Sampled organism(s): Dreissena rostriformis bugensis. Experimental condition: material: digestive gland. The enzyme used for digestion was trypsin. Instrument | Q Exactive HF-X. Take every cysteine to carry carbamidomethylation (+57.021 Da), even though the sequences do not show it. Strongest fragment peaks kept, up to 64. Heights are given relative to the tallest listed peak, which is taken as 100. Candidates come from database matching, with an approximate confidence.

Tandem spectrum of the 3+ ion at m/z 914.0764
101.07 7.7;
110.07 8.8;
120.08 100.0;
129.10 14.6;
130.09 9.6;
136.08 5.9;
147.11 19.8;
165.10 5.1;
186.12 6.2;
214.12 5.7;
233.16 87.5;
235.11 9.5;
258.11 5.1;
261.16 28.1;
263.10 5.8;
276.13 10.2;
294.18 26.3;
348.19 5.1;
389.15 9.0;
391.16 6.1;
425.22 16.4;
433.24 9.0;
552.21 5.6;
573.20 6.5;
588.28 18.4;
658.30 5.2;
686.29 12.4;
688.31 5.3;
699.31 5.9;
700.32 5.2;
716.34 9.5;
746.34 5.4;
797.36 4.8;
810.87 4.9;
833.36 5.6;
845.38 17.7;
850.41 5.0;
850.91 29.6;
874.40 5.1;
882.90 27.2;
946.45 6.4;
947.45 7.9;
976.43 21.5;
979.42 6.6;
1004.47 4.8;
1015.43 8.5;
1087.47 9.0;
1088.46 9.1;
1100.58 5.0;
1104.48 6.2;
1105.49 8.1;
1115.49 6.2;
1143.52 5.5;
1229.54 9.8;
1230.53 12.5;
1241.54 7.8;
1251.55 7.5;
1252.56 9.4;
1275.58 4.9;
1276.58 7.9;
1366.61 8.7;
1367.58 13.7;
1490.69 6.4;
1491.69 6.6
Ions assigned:
y1: 147.11
y2: 294.18
y3: 425.22
y4: 588.28
y5: 716.34
y6: 845.38
y7: 976.43
y8: 1104.48
y9: 1251.55
b2: 261.16
b7: 833.36
b8: 946.45
b12: 1275.58
b16^2: 882.90
y1-H2O: 129.10
y1-NH3: 130.09
y5-NH3: 699.31
b11-H2O: 1143.52
a2: 233.16
internal NV-CO: 186.12
internal NV: 214.12
internal DF-CO: 235.11
internal EQ: 258.11
internal DF: 263.10
internal FQ: 276.13
internal QME: 389.15
internal MEQY: 552.21
imm. Q: 101.07
imm. H: 110.07
imm. F: 120.08
imm. Y: 136.08
y8 isotope: 1105.49
y9 isotope: 1252.56
Best candidate: FLACSTH[Oxidation]LGGTNVDFQMEQYMFK
Assignment confidence: toss-up, 55%